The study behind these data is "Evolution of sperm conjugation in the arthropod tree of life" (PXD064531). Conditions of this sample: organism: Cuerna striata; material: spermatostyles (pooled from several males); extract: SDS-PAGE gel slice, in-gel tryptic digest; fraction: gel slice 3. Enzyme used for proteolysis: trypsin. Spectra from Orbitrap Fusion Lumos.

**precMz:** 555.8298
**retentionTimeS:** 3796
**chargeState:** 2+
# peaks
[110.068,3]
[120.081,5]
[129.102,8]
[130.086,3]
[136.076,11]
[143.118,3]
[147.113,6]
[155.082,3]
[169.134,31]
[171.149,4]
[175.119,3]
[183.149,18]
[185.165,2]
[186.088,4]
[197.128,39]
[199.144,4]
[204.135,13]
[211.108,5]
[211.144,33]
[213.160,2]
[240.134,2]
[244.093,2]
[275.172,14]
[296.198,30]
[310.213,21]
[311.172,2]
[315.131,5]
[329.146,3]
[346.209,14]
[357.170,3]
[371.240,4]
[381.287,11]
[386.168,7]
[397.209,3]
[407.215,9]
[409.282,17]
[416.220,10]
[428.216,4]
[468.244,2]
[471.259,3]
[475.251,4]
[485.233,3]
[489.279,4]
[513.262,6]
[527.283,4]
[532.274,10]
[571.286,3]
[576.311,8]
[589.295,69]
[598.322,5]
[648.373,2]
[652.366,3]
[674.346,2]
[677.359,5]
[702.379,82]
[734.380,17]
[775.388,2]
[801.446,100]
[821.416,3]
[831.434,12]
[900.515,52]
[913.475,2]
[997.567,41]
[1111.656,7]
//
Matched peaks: 129.102 [y1-H2O] | 130.086 [y1-NH3] | 147.113 [y1] | 169.134 [internal PV-CO] | 171.149 [internal VV-CO] | 183.149 [a2] | 185.165 [internal VL-CO] | 197.128 [internal PV] | 199.144 [internal VV] | 204.135 [y2] | 211.144 [b2] | 213.160 [internal VL] | 244.093 [internal GGE] | 275.172 [y3] | 296.198 [internal PVV] | 310.213 [b3] | 315.131 [internal GGEA] | 329.146 [internal GEAA] | 346.209 [y4] | 381.287 [a4] | 409.282 [b4] | 475.251 [y5] | 532.274 [y6] | 571.286 [y7-H2O] | 589.295 [y7] | 702.379 [y8] | 801.446 [y9] | 900.515 [y10] | 997.567 [y11]
Candidate peptides:
  LPVVLGGEAAGK - 0.99
Calculated mass: 1109.6445 Da | Error: +0.5 ppm | Intensity explained: 79% | Backbone bonds with an ion: 11 of 11 | Protein match: Enoyl reductase (ER) domain-containing protein (g.39783, A0A1B6EYR4) | Residues the ladder does not order: none